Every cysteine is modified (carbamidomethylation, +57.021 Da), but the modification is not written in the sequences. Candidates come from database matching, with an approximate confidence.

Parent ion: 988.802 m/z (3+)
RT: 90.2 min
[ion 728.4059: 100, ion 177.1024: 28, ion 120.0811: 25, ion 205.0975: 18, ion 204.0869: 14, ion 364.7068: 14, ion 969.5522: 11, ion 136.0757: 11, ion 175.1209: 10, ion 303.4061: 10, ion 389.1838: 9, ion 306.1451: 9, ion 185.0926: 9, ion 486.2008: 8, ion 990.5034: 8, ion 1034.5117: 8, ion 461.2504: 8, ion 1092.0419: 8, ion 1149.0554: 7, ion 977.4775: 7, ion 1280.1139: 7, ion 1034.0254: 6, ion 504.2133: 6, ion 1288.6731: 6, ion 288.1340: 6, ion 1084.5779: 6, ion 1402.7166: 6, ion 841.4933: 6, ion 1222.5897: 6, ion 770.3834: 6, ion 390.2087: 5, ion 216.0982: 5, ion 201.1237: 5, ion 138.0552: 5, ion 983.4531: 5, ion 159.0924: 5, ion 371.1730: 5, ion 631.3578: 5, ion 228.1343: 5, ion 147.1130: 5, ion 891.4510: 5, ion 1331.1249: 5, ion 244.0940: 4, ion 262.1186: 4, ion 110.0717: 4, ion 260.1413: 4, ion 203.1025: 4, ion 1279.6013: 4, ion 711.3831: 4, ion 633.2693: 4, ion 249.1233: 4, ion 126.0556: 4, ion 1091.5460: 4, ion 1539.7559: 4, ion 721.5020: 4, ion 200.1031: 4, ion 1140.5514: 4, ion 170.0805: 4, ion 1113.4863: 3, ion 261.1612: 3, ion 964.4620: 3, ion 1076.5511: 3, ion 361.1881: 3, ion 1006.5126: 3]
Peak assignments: -
Top candidate: no reliable match

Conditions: The digesting enzyme was trypsin. The fragments were produced by HCD.